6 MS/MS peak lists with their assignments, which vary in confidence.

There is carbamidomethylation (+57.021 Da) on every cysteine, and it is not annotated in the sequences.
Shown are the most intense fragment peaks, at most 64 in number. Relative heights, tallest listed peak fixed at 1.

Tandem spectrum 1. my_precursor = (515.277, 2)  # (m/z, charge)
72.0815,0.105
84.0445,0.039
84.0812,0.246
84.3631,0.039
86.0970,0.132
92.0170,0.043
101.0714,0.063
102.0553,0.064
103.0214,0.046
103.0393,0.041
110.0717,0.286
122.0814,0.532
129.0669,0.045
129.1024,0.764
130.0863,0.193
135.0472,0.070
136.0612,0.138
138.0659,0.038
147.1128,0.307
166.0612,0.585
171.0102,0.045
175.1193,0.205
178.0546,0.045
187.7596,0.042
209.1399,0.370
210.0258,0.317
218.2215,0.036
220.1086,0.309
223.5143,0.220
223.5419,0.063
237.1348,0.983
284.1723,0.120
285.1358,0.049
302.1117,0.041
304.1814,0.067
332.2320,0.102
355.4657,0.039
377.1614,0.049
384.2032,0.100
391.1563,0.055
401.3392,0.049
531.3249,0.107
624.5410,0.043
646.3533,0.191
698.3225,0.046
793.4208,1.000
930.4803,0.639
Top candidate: VHFDQAGKK (confident, 99%)
Chemical formula: C46H72N14O13 | Precursor neutral mass: 1028.539 Da | Residues the ladder does not order: Q5-A6, G7-K8
Fragment ions: 72.0815 is imm V; 84.0445 is imm Q-NH3; 84.0812 is imm K-NH3; 101.0714 is imm Q; 110.0717 is imm H; 129.0669 is AG internal; 129.1024 is y1-H2O; 130.0863 is y1-NH3; 147.1128 is y1; 209.1399 is a2; 237.1348 is b2; 285.1358 is HF internal; 332.2320 is y3; 384.2032 is b3; 531.3249 is y5; 646.3533 is y6; 698.3225 is b6; 793.4208 is y7; 930.4803 is y8

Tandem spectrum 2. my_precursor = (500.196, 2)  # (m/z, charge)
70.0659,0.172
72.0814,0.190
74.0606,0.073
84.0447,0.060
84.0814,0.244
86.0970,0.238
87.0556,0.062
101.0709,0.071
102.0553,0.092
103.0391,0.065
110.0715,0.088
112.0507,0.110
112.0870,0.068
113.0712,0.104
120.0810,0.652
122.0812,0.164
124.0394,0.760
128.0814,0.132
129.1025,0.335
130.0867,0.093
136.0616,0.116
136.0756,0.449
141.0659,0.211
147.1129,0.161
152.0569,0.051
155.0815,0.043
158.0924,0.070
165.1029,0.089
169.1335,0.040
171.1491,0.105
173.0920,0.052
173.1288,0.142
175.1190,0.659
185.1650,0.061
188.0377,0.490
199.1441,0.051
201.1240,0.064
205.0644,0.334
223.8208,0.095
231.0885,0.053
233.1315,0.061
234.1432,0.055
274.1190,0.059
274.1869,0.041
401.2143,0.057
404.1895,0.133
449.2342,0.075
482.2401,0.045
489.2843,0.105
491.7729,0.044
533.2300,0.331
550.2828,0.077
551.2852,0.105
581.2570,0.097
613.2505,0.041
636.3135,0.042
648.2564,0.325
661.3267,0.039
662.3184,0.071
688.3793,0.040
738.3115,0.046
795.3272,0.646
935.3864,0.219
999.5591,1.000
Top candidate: GM[Oxidation]FDENDR (confident, 99%)
Chemical formula: C39H58N12O17S | Protein's organism: Saccharomyces cerevisiae | Precursor neutral mass: 998.377 Da | Residues the ladder does not order: G1-M2, N6-D7
Fragment ions: 84.0447 is imm E-H2O; 87.0556 is imm N; 102.0553 is imm E; 112.0870 is imm R-NH3; 120.0810 is imm F; 141.0659 is b2-CH4SO; 158.0924 is y1-NH3; 175.1190 is y1; 205.0644 is b2; 404.1895 is y3; 533.2300 is y4; 648.2564 is y5; 795.3272 is y6

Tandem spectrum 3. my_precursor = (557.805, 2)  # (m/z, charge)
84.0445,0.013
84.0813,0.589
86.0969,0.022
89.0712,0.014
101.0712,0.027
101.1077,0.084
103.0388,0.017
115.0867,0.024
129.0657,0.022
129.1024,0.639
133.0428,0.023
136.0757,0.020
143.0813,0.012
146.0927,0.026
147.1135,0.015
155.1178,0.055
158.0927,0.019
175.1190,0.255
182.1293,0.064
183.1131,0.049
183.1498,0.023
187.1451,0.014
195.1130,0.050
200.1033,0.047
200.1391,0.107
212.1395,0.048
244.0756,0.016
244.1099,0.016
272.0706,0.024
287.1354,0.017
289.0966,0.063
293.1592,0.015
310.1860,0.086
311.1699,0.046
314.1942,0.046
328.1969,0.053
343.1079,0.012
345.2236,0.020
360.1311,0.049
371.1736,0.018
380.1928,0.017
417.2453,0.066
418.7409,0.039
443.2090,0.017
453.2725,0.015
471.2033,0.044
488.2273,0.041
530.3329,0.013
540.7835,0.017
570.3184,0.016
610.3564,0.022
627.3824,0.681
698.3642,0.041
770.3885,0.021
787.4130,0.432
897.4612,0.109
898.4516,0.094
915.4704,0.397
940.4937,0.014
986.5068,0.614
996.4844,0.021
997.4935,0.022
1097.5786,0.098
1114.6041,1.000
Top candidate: KAQCPIIER (confident, 99%)
Chemical formula: C47H83N15O14S | Protein's organism: Saccharomyces cerevisiae | Precursor neutral mass: 1113.595 Da | Residues the ladder does not order: I7-E8
Fragment ions: 84.0445 is imm E-H2O; 84.0813 is imm K-NH3; 86.0969 is imm L/I; 101.0712 is imm Q; 101.1077 is a1; 133.0428 is imm C(cam); 158.0927 is y1-NH3; 175.1190 is y1; 182.1293 is b2-H2O; 183.1131 is b2-NH3; 200.1033 is AQ internal; 200.1391 is b2; 287.1354 is y2-NH3; 289.0966 is QC internal; 310.1860 is b3-H2O; 311.1699 is b3-NH3; 314.1942 is y5++; 328.1969 is b3; 360.1311 is AQC internal; 371.1736 is CPI internal; 417.2453 is y3; 453.2725 is PIIE internal; 471.2033 is b4-NH3; 488.2273 is b4; 530.3329 is y4; 610.3564 is y5-NH3; 627.3824 is y5; 698.3642 is b6; 770.3885 is y6-NH3; 787.4130 is y6; 897.4612 is y7-H2O; 898.4516 is y7-NH3; 915.4704 is y7; 940.4937 is b8; 986.5068 is y8; 1114.6041 is prec

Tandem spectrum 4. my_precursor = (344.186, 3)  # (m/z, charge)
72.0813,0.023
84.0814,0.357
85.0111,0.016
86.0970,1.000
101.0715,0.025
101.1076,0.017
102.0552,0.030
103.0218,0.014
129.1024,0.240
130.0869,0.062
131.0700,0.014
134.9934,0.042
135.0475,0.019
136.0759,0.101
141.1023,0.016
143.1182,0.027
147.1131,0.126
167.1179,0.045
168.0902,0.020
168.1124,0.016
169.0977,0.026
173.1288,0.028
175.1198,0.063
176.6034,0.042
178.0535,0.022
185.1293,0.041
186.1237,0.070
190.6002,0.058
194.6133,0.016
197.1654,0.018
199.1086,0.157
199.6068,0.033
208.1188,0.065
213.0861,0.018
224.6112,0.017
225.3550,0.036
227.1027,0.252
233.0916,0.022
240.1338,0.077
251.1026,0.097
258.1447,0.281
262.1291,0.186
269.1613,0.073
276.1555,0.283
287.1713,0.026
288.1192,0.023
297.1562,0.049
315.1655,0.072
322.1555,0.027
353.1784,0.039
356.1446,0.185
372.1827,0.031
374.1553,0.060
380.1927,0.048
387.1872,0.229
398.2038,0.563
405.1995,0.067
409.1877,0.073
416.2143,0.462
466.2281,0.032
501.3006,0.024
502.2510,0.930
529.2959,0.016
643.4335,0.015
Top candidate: KGETLPEEK (confident, 99%)
Chemical formula: C44H75N11O17 | Protein's organism: Saccharomyces cerevisiae | Precursor neutral mass: 1029.536 Da | Residues the ladder does not order: K1-G2
Fragment ions: 84.0814 is imm K-NH3; 86.0970 is imm L/I; 101.1076 is a1; 102.0552 is imm E; 129.1024 is y1-H2O; 130.0869 is y1-NH3; 147.1131 is y1; 168.1124 is b2-H2O; 169.0977 is b2-NH3; 186.1237 is b2; 199.1086 is PE-CO internal; 199.6068 is b4-H2O++; 227.1027 is PE internal; 258.1447 is y2-H2O; 276.1555 is y2; 287.1713 is a3; 288.1192 is GET internal; 297.1562 is b3-H2O; 315.1655 is b3; 356.1446 is PEE internal; 387.1872 is y3-H2O; 398.2038 is b4-H2O; 405.1995 is y3; 416.2143 is b4; 501.3006 is a5; 502.2510 is y4; 529.2959 is b5

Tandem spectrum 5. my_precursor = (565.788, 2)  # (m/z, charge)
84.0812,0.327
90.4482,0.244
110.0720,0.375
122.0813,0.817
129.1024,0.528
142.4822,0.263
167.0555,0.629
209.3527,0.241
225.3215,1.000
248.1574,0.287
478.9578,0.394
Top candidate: KQEAPAEETK (tentative, 55%)
Precursor neutral mass: 1129.561 Da
Fragment ions: 84.0812 is imm K-NH3; 129.1024 is y1-H2O; 248.1574 is y2

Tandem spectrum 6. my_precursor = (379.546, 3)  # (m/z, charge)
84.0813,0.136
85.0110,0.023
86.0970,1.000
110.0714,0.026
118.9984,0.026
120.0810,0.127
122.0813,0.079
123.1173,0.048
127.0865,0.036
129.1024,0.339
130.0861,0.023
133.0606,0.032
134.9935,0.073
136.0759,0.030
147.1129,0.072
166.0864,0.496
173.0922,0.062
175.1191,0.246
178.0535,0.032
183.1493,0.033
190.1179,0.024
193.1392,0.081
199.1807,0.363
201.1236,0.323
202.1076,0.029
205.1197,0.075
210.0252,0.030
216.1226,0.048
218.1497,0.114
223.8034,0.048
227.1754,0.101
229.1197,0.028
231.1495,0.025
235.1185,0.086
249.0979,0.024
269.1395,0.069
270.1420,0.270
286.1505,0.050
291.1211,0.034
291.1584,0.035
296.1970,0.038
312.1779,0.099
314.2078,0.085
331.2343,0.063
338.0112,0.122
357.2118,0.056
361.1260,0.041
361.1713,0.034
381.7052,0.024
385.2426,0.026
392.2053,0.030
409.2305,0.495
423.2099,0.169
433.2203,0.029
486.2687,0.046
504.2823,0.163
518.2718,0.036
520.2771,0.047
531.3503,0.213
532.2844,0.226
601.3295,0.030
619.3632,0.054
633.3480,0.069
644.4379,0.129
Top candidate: no confident match
Precursor neutral mass: 1135.616 Da

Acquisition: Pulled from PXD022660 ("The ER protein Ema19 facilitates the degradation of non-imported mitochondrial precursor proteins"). Organisms in this study: Chlamydomonas reinhardtii and Saccharomyces cerevisiae. Yeast grown in full glucose medium, glass-bead lysis, GFP-Trap pull-down, on-bead trypsin digest, C18 stage tips; 30 cm C18 column, 90 min gradient, Q Exactive HF, data-dependent top15 HCD. The proteins underwent trypsin digestion. The spectra were recorded on Q Exactive HF. Fragment peaks have been charge-reduced to 1+ wherever their charge could be determined.